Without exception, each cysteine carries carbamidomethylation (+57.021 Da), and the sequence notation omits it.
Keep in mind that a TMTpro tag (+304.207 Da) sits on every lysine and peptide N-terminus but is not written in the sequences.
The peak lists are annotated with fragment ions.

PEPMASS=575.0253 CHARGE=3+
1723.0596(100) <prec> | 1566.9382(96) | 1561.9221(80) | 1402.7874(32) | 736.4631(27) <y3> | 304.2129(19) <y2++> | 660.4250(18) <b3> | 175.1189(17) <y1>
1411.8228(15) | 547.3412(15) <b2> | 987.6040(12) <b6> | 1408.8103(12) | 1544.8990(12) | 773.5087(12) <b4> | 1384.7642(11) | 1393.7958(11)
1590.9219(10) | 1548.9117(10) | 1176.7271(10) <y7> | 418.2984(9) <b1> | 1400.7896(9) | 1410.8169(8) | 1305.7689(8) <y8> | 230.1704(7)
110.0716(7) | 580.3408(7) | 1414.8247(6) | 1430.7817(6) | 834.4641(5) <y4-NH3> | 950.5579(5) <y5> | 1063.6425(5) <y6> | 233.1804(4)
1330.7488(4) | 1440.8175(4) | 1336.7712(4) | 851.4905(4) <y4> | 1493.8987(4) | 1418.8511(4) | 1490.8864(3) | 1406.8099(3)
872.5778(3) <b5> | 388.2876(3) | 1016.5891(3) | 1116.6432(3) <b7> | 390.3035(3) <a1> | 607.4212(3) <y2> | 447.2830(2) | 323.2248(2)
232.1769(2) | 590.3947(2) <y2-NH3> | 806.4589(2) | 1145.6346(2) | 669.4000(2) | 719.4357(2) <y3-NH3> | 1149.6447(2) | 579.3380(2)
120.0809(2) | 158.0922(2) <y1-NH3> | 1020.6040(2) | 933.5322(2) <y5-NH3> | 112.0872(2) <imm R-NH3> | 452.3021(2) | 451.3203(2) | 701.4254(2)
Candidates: {"LELLVDEKR": "99%"}
Mods: only the fixed ones; Calculated monoisotopic mass: 1722.0537 Da; Mass error: +0.2 ppm; Bonds covered: 8 of 8; Protein: Laminin subunit alpha-4 (LAMA4, A0A9F2R0Q6); Position in protein: 1323-1331; Protein's organism: Python bivittatus; Stretches of unproven order: none

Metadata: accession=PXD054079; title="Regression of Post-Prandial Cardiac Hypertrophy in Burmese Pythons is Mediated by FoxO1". Sample source (organism): Python bivittatus. Sample details: material: heart ventricle tissue; mixed: pooled feeding timepoints (TMT multiplex). enzyme=trypsin. The mass spectrometer used for acquisition was Q Exactive HF-X. The software merged each recognised isotope cluster into one peak at charge 1.